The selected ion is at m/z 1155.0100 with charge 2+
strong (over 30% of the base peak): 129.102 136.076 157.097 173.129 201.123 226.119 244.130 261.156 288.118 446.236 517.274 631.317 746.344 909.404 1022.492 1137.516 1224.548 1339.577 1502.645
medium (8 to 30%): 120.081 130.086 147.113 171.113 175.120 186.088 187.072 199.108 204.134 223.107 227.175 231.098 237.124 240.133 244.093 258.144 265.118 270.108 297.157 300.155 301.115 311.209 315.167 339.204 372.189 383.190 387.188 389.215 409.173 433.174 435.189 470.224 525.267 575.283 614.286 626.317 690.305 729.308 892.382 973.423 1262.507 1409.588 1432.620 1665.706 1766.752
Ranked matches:
1) GVSLGETYYDSDIYDNAGQGGK (0.99)
Modifications: none
Molecular formula: C99H145N25O39
Explained intensity: 84%
Bond coverage: 18 of 21
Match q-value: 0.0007
Precursor neutral mass: 2308.005 Da
Stretches of unproven order: G1-V2, L4-E6
Ion assignments: a2 (129.102); y1-NH3 (130.086); Imm-Y (136.076); y1 (147.113); b2 (157.097); internal LG (171.113); internal SL-CO (173.129); internal NA (186.088); internal GE (187.072); internal SL (201.123); y2 (204.134); b3-H2O (226.119); internal ET (231.098); internal TY-CO (237.124); internal SLG-H2O (240.133); b3 (244.130); internal SLG (258.144); y3 (261.156); internal TY (265.118); internal GET-H2O (270.108); internal GET (288.118); internal LGE (300.155); internal DNA (301.115); b4-H2O (339.204); y4-NH3 (372.189); internal SLGE (387.188); y4 (389.215); y5 (446.236); y6 (517.274); b6-H2O (525.267); y7-NH3 (614.286); b7-H2O (626.317); y7 (631.317); y8 (746.344); y9-NH3 (892.382); y9 (909.404); y10 (1022.492); y11 (1137.516); y12 (1224.548); y13 (1339.577); y14 (1502.645); y15 (1665.706); y16 (1766.752)

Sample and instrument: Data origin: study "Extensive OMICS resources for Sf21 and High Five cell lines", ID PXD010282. Species listed for the study: Spodoptera frugiperda and Trichoplusia ni. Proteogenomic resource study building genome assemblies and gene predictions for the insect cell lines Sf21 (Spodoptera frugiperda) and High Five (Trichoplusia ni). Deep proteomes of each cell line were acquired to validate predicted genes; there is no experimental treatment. Experimental condition: strain: Sf21; material: cells; extract: tryptic peptides, high pH reversed-phase prefractionated; method: MaxQuant Andromeda peak list, HCD FTMS. The digestion used trypsin. These are deconvoluted peaks, so an ion of higher charge, the precursor included, can appear at its 1+ m/z.